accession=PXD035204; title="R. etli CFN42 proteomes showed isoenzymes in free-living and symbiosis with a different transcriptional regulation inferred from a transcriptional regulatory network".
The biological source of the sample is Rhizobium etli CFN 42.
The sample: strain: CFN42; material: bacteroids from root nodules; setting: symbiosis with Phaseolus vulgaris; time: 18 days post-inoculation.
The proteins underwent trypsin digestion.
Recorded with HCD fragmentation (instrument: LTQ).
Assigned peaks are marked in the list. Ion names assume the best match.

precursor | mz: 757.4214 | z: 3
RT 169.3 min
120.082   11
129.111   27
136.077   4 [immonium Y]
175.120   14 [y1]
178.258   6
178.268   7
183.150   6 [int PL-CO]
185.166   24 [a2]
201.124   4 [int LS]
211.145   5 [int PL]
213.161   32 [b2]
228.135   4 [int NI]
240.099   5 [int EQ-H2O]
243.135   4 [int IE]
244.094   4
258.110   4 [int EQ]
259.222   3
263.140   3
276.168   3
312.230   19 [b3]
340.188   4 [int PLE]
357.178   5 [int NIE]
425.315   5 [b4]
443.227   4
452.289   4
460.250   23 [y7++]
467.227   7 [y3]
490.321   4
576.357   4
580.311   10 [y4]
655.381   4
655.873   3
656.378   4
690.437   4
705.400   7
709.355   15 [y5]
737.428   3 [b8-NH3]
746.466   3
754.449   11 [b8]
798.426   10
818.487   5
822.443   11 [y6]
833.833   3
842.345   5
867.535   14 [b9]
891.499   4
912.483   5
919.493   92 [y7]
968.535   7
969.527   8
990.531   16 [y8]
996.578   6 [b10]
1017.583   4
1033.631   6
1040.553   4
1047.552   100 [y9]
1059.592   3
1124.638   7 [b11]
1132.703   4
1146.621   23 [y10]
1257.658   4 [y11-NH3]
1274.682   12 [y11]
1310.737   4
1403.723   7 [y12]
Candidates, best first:
1) IVVLSAGNIEQVGAPLELYER | 0.99
Modifications: none
Formula: C102H168N26O32
Monoisotopic mass: 2269.2318 Da
Backbone bonds with an ion: 15 of 20
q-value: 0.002
Protein: Alpha-glucoside ABC transporter, ATP-binding protein (aglK, Q2KCC0)
Position in protein: 205-225
Organism: Rhizobium etli